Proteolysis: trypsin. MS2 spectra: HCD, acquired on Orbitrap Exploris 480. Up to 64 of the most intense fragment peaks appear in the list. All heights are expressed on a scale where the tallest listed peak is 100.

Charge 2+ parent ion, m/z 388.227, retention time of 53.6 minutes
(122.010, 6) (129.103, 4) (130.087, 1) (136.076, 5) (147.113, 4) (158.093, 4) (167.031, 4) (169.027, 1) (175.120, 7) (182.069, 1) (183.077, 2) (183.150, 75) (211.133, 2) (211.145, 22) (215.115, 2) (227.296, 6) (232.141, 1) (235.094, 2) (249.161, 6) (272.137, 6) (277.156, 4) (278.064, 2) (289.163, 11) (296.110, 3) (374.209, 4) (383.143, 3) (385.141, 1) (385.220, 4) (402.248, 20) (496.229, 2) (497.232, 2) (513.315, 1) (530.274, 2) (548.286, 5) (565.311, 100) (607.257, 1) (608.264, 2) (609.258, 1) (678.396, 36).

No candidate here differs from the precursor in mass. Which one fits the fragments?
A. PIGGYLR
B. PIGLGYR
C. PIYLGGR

Choice C (PIYLGGR).

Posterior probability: 99%
Peak assignments: Imm-Y (136.076) | y(1)-NH3 (158.093) | y(1) (175.120) | a(2) (183.150) | b(2) (211.145) | y(2)-NH3 (215.115) | y(2) (232.141) | int(IY-CO) (249.161) | y(3)-NH3 (272.137) | int(IY) (277.156) | y(3) (289.163) | b(3) (374.209) | y(4)-NH3 (385.220) | y(4) (402.248) | y(5)-NH3 (548.286) | y(5) (565.311) | y(6) (678.396)